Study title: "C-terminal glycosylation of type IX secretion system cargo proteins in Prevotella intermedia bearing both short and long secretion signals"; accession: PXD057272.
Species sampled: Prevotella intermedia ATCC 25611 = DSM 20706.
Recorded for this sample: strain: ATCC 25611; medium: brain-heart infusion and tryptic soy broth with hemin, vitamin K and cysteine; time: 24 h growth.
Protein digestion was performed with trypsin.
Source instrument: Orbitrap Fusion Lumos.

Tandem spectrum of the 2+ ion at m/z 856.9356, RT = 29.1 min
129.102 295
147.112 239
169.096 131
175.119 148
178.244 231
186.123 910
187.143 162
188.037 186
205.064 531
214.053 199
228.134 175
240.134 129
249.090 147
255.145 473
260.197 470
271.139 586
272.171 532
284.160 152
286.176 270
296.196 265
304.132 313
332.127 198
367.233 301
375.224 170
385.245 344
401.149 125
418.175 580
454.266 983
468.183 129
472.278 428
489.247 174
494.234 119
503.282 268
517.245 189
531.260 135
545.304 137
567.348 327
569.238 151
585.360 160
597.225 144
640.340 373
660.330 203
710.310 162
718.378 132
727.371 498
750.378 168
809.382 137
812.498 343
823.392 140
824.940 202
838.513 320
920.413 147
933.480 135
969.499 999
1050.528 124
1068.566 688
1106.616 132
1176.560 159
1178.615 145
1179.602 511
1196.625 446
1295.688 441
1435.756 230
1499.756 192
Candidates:
  NVGM(ox)VQVLESHQDIK | 99%
Modifications: oxidation on M4
Error: +0.2 ppm
Matched intensity: 55%
Observed mass: 1711.857 Da
Marked peaks:
129.102 y1-H2O
147.112 y1
186.123 a2
205.064 int(GM(ox))
228.134 int(VQ)
260.197 y2
271.139 b3
304.132 int(VGM(ox))
375.224 y3
401.149 b4-NH3
418.175 b4
468.183 int(SHQD)
489.247 a5
494.234 int(HQDI)
503.282 y4
517.245 b5
640.340 y5
718.378 y13-CH4SO^2
727.371 y6
750.378 y13^2
824.940 precursor-CH4SO^2
969.499 y8
1068.566 y9
1178.615 y10-H2O
1179.602 y10-NH3
1196.625 y10
1295.688 y11
1435.756 y13-CH4SO
1499.756 y13